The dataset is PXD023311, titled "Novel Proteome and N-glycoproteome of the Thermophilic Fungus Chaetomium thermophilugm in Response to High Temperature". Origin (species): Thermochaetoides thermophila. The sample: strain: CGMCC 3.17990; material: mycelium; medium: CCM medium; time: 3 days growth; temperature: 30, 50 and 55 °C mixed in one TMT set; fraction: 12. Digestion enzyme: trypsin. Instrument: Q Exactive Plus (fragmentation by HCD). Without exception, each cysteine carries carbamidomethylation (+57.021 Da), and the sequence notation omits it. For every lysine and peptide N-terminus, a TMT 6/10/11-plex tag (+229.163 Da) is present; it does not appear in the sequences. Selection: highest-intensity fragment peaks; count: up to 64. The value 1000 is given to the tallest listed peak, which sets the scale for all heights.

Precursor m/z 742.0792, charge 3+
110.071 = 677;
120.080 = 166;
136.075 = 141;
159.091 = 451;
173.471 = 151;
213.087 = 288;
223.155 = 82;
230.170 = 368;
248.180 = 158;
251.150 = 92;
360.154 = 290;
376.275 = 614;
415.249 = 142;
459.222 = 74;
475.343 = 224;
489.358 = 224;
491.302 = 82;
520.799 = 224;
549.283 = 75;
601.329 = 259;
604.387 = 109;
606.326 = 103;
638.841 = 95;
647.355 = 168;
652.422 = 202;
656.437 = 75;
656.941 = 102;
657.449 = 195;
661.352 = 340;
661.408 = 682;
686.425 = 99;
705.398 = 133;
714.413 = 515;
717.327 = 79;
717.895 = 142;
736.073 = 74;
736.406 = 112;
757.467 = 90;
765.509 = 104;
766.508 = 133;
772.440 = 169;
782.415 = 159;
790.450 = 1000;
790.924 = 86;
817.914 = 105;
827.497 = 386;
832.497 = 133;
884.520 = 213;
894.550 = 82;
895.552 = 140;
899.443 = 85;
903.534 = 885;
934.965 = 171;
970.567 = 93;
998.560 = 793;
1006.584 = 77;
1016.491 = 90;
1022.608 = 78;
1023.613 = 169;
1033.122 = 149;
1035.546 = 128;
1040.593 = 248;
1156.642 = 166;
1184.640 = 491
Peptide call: NAWLIGNWHLEGEVK
Probability: 0.99
Chemical formula: C98[13C]8H160N24[15N]2O26; Monoisotopic mass: 2223.2206 Da; Bonds covered: 13 of 14; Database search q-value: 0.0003; Source protein: Pre-mRNA-splicing factor SPF27 (CTHT_0052340, G0SDM8); Species: Chaetomium thermophilum; Measured neutral mass: 2223.216 Da; Order not fixed by the main ion series: N1-A2
Ion assignments:
110.071 = 677 <Imm-H>;
120.080 = 166 <n/a>;
136.075 = 141 <n/a>;
159.091 = 451 <Imm-W>;
173.471 = 151 <n/a>;
213.087 = 288 <n/a>;
223.155 = 82 <int. HL-CO>;
230.170 = 368 <whole tag>;
248.180 = 158 <n/a>;
251.150 = 92 <int. HL>;
360.154 = 290 <n/a>;
376.275 = 614 <y1>;
415.249 = 142 <b2>;
459.222 = 74 <n/a>;
475.343 = 224 <y2>;
489.358 = 224 <n/a>;
491.302 = 82 <n/a>;
520.799 = 224 <y7++>;
549.283 = 75 <n/a>;
601.329 = 259 <b3>;
604.387 = 109 <y3>;
606.326 = 103 <n/a>;
638.841 = 95 <n/a>;
647.355 = 168 <n/a>;
652.422 = 202 <n/a>;
656.437 = 75 <n/a>;
656.941 = 102 <n/a>;
657.449 = 195 <n/a>;
661.352 = 340 <b9++>;
661.408 = 682 <y4>;
686.425 = 99 <n/a>;
705.398 = 133 <n/a>;
714.413 = 515 <b4>;
717.327 = 79 <n/a>;
717.895 = 142 <b10++>;
736.073 = 74 <prec-H2O+++>;
736.406 = 112 <prec-NH3+++>;
757.467 = 90 <n/a>;
765.509 = 104 <n/a>;
766.508 = 133 <n/a>;
772.440 = 169 <y5-H2O>;
782.415 = 159 <b11++>;
790.450 = 1000 <y5>;
790.924 = 86 <n/a>;
817.914 = 105 <n/a>;
827.497 = 386 <b5>;
832.497 = 133 <n/a>;
884.520 = 213 <b6>;
894.550 = 82 <n/a>;
895.552 = 140 <n/a>;
899.443 = 85 <n/a>;
903.534 = 885 <y6>;
934.965 = 171 <n/a>;
970.567 = 93 <a7>;
998.560 = 793 <b7>;
1006.584 = 77 <n/a>;
1016.491 = 90 <n/a>;
1022.608 = 78 <n/a>;
1023.613 = 169 <n/a>;
1033.122 = 149 <n/a>;
1035.546 = 128 <n/a>;
1040.593 = 248 <y7>;
1156.642 = 166 <a8>;
1184.640 = 491 <b8>